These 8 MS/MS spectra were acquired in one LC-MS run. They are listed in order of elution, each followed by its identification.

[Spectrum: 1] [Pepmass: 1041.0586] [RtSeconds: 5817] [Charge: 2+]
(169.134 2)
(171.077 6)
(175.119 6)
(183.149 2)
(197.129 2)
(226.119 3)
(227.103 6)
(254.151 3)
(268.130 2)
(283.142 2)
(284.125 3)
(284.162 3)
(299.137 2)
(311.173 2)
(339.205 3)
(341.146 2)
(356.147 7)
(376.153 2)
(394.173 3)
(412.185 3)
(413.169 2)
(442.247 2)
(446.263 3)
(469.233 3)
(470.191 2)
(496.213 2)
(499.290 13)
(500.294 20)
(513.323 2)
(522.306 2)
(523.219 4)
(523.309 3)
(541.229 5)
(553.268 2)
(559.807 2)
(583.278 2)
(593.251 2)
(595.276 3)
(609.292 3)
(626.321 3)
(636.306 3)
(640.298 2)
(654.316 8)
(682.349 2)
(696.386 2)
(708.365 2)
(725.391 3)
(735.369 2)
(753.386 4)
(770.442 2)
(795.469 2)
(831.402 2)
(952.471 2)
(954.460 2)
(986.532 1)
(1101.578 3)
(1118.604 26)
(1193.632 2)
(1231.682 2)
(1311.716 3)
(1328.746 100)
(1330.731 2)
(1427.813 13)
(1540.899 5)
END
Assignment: AGGPEELVPIPGNTNYAILR (0.90)
Share of listed intensity explained: 68% | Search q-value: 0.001 | Species: Homo sapiens | Stretches of unproven order: A1-P4, P11-L19
Peak identities:
- 169.134: internal VP-28
- 175.119: y(1)
- 197.129: internal VP
- 227.103: internal PE
- 283.142: b(4)
- 284.125: internal GPE
- 341.146: internal GGPE
- 356.147: internal PEE
- 394.173: b(5)-18
- 412.185: b(5)
- 413.169: internal GPEE
- 469.233: internal PEEL
- 523.219: b(6)-18
- 541.229: b(6)
- 559.807: y(10)^2
- 626.321: a(7)
- 636.306: b(7)-18
- 654.316: b(7)
- 725.391: a(8)
- 735.369: b(8)-18
- 753.386: b(8)
- 1101.578: y(10)-17
- 1118.604: y(10)
- 1231.682: y(11)
- 1311.716: y(12)-17
- 1328.746: y(12)
- 1427.813: y(13)
- 1540.899: y(14)

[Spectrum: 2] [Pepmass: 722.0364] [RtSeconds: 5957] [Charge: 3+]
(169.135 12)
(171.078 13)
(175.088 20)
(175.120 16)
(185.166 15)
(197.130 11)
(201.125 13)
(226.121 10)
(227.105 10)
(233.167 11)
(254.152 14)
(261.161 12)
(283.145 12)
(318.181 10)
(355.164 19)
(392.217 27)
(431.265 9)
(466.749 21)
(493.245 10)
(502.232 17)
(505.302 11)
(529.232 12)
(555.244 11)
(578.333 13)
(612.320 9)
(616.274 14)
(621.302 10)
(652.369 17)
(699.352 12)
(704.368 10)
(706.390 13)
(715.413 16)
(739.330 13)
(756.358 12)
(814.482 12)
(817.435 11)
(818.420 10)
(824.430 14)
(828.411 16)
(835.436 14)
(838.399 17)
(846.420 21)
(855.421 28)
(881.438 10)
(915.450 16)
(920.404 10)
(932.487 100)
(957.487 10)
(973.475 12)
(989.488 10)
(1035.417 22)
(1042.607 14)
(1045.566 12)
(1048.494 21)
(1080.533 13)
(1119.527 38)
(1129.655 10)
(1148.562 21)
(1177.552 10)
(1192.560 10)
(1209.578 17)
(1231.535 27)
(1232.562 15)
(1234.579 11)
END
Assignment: FLVHDSFW[+15.9949]ALPEQFLGNK (0.90)
Share of listed intensity explained: 40% | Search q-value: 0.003 | Species: Homo sapiens | Stretches of unproven order: F1-L2, V3-D5, G16-K18
Peak identities:
- 233.167: a(2)
- 261.161: b(2)
- 318.181: y(3)
- 355.164: internal PEQ
- 431.265: y(4)
- 466.749: y(8)^2
- 502.232: internal PEQF
- 578.333: y(5)
- 612.320: b(5)
- 699.352: b(6)
- 706.390: y(6)
- 817.435: y(7)-18
- 818.420: y(7)-17
- 828.411: b(7)-18
- 835.436: y(7)
- 846.420: b(7)
- 915.450: y(8)-17
- 932.487: y(8)
- 1045.566: y(9)
- 1048.494: b(8)
- 1119.527: b(9)

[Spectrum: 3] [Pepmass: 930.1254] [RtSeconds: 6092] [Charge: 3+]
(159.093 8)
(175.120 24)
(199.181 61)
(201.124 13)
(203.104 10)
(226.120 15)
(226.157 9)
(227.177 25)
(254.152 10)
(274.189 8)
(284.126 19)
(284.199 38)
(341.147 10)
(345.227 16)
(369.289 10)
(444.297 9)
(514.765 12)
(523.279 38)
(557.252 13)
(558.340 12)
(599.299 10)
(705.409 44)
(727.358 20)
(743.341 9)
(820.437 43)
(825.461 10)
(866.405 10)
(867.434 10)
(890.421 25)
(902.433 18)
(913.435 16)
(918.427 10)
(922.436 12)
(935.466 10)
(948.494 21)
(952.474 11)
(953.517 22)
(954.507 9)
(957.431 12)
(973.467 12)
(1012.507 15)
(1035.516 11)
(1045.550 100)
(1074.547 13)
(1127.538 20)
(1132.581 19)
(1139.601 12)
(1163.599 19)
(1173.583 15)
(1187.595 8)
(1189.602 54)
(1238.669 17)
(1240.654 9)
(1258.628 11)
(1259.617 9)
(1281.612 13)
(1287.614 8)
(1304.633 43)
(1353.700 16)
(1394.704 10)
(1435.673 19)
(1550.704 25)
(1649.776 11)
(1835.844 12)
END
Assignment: IIGIFSGHQWVDMN[+0.9840]GSPQDFNVAVR (0.99)
Share of listed intensity explained: 66% | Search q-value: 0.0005 | Species: Homo sapiens | Stretches of unproven order: I4-H8
Peak identities:
- 159.093: imm(W)
- 175.120: y(1)
- 199.181: a(2)
- 226.120: internal PQ
- 227.177: b(2)
- 274.189: y(2)
- 284.199: b(3)
- 341.147: internal PQD
- 345.227: y(3)
- 444.297: y(4)
- 514.765: y(9)-17^2
- 523.279: y(9)^2
- 558.340: y(5)
- 705.409: y(6)
- 820.437: y(7)
- 825.461: b(8)
- 918.427: y(16)^2
- 948.494: y(8)
- 953.517: b(9)
- 1045.550: y(9)
- 1132.581: y(10)
- 1139.601: b(10)
- 1189.602: y(11)
- 1238.669: b(11)
- 1281.612: y(23)^2
- 1287.614: y(12)-17
- 1304.633: y(12)
- 1353.700: b(12)
- 1435.673: y(13)
- 1550.704: y(14)
- 1649.776: y(15)
- 1835.844: y(16)

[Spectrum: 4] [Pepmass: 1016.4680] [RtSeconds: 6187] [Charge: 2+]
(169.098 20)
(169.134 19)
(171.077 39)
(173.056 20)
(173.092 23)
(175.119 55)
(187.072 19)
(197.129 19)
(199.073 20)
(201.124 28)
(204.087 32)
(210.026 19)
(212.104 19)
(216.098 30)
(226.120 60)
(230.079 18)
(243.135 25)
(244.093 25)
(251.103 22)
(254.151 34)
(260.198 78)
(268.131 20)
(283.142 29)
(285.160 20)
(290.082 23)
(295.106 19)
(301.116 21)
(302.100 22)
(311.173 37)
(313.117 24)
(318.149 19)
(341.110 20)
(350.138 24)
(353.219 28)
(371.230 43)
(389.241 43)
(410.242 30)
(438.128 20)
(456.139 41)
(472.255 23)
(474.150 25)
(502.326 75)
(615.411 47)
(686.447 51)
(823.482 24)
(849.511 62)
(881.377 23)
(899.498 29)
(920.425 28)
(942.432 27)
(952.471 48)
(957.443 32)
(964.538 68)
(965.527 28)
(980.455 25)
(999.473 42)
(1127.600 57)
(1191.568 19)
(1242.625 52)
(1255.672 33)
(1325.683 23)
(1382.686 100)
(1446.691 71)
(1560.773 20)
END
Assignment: GN[+0.9840]ANDIGM[+15.9949]DYDYALLELK (0.98)
Share of listed intensity explained: 44% | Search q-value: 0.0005 | Species: Homo sapiens | Stretches of unproven order: G1-N2, N4-I6, G7-M8, L17-K18
Peak identities:
- 173.056: b(2)
- 216.098: a(3)
- 244.093: b(3)
- 260.198: y(2)
- 301.116: internal N[+0.9840]AN
- 318.149: internal IGM[+15.9949]
- 341.110: b(4)-17
- 350.138: internal DYA
- 371.230: y(3)-18
- 389.241: y(3)
- 456.139: b(5)-17
- 502.326: y(4)
- 615.411: y(5)
- 686.447: y(6)
- 849.511: y(7)
- 964.538: y(8)
- 1127.600: y(9)
- 1242.625: y(10)
- 1382.686: y(12)-64
- 1446.691: y(12)

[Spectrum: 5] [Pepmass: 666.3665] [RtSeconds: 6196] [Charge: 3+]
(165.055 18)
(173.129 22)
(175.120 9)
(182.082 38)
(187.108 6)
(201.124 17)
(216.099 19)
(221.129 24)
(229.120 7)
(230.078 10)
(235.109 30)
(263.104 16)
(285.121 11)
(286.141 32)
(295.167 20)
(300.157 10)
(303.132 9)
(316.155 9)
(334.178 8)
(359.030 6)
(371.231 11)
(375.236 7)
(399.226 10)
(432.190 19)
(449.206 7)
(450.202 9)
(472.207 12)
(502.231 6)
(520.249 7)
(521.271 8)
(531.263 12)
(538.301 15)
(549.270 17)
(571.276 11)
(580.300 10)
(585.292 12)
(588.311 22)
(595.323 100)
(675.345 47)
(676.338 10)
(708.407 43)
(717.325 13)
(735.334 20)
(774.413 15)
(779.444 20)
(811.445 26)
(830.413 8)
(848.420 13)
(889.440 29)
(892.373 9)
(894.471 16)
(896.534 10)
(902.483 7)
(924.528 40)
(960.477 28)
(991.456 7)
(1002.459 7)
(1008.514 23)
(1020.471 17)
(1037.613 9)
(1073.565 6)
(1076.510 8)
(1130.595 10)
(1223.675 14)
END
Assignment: GRLEQLGGLLAN[+0.9840]VSGELGGR (0.90)
Share of listed intensity explained: 38% | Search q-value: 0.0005 | Species: Homo sapiens | Stretches of unproven order: G1-R2, L3-G8, G15-G19
Peak identities:
- 175.120: y(1)
- 286.141: internal AN[+0.9840]V
- 300.157: internal LAN[+0.9840]
- 399.226: internal LAN[+0.9840]V
- 588.311: y(6)
- 595.323: y(18)^3
- 675.345: y(7)
- 774.413: y(8)
- 811.445: b(8)
- 889.440: y(9)
- 896.534: a(9)
- 924.528: b(9)
- 960.477: y(10)
- 1037.613: b(10)
- 1073.565: y(11)
- 1223.675: b(12)

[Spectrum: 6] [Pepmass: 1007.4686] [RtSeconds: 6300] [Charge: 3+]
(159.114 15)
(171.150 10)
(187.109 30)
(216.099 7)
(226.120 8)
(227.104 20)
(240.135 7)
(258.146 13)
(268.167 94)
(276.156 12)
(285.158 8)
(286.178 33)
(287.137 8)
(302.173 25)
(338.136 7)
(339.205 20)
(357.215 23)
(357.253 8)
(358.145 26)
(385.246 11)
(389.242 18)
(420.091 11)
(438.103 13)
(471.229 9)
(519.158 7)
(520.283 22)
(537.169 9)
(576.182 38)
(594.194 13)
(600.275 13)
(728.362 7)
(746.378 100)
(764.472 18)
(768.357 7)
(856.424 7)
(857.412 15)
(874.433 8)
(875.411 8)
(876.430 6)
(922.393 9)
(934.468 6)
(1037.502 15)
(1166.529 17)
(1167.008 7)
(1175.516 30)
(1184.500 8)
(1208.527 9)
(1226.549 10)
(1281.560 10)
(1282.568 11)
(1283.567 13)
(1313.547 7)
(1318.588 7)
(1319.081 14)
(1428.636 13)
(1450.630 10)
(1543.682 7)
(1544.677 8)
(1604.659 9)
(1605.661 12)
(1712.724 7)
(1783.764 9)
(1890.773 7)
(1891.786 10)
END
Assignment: VSVVANTPSGPVEAFDFDEYQPEMLEK with a sodium ion in place of a proton (+21.982 Da) (unlocalised) (0.90)
Species: Homo sapiens
Peak identities:
- 159.114: a(2)
- 187.109: b(2)
- 216.099: internal NT
- 226.120: internal QP
- 227.104: internal PE
- 258.146: y(2)-18
- 268.167: b(3)-18
- 276.156: y(2)
- 285.158: internal VAN
- 286.178: b(3)
- 287.137: internal ANT
- 357.215: internal SVVA
- 357.253: a(4)
- 358.145: internal PEM
- 385.246: b(4)
- 389.242: y(3)
- 471.229: internal PEML
- 520.283: y(4)
- 600.275: internal PEMLE
- 728.362: y(6)-18
- 746.378: y(6)
- 856.424: y(7)-18
- 857.412: y(7)-17
- 874.433: y(7)
- 1037.502: y(8)
- 1167.008: y(20)-17^2
- 1175.516: y(20)^2
- 1281.560: y(10)
- 1282.568: y(10) M+1
- 1283.567: y(10) M+2
- 1318.588: y(23)^2
- 1319.081: y(23)^2 M+1
- 1428.636: y(11)
- 1712.724: y(13)
- 1783.764: y(14)

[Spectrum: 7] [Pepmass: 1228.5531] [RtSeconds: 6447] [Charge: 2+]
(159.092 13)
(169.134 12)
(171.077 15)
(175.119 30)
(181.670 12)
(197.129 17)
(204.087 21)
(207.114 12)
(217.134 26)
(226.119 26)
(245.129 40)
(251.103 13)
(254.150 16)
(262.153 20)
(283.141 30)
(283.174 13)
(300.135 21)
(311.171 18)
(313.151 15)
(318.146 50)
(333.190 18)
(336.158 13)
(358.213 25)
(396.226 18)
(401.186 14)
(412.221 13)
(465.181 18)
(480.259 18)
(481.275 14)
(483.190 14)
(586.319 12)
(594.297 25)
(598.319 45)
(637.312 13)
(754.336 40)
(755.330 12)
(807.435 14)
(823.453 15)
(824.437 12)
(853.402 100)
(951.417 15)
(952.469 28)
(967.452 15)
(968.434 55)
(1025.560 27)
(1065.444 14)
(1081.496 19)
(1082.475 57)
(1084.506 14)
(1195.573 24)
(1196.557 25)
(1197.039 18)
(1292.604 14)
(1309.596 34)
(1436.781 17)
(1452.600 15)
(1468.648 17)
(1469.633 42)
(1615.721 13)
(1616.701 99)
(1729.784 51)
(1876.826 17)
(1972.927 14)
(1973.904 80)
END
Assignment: FSTM[+15.9949]PFLFC[+57.0215]NINN[+0.9840]VC[+57.0215]NFASR (0.85); or FSTM[+15.9949]PFLFC[+57.0215]NIN[+0.9840]NVC[+57.0215]NFASR (0.10)
Share of listed intensity explained: 60% | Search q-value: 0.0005 | Species: Homo sapiens | Stretches of unproven order: F1-T3
Peak identities for the leading candidate:
- 175.119: y(1)
- 207.114: a(2)
- 245.129: y(2)-17
- 262.153: y(2)
- 318.146: b(3)-18
- 333.190: y(3)
- 336.158: b(3)
- 358.213: internal PFL
- 465.181: b(4)-18
- 480.259: y(4)
- 483.190: b(4)
- 594.297: y(5)
- 754.336: y(6)
- 853.402: y(7)
- 951.417: y(8)-17
- 968.434: y(8)
- 1065.444: y(9)-17
- 1082.475: y(9)
- 1195.573: y(10)
- 1196.557: precursor-64^2
- 1309.596: y(11)
- 1452.600: y(12)-17
- 1469.633: y(12)
- 1616.701: y(13)
- 1729.784: y(14)
- 1876.826: y(15)
- 1973.904: y(16)

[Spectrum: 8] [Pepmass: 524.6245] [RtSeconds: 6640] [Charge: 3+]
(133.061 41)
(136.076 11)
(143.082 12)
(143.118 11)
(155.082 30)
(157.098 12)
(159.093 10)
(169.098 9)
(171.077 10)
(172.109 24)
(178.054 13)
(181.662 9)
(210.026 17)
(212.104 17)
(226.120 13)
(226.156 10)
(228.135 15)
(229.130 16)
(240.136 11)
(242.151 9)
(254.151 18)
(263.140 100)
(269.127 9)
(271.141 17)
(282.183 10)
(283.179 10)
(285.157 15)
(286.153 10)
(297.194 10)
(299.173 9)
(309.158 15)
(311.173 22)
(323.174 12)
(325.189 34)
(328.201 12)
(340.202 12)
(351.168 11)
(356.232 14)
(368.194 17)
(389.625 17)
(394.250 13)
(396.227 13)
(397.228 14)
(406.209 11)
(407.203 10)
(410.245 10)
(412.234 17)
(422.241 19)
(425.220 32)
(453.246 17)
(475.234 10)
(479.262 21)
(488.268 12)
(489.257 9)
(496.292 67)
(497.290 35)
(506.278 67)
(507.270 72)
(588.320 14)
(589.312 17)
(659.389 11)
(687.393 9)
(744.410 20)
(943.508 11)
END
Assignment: AAQFGLVGAAGLGGLGVGG (0.90)
Share of listed intensity explained: 12% | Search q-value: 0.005 | Species: Homo sapiens | Stretches of unproven order: F4-G5, A9-G11, L12-V17
Peak identities:
- 133.061: y(2)
- 143.082: b(2)
- 271.141: b(3)
- 475.234: b(5)
- 588.320: b(6)
- 659.389: a(7)
- 687.393: b(7)
- 744.410: b(8)
- 943.508: b(11)

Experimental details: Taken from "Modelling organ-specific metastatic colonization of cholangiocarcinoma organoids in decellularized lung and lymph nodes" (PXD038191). Sample species: Homo sapiens. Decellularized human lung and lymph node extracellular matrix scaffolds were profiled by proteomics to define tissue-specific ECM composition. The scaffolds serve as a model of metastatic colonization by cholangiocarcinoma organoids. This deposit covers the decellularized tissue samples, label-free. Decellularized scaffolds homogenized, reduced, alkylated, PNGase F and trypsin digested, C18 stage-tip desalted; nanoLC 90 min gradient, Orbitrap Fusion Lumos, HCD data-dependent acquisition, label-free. enzyme=trypsin. Fragmentation was carried out by HCD, with Orbitrap Fusion Lumos as the instrument.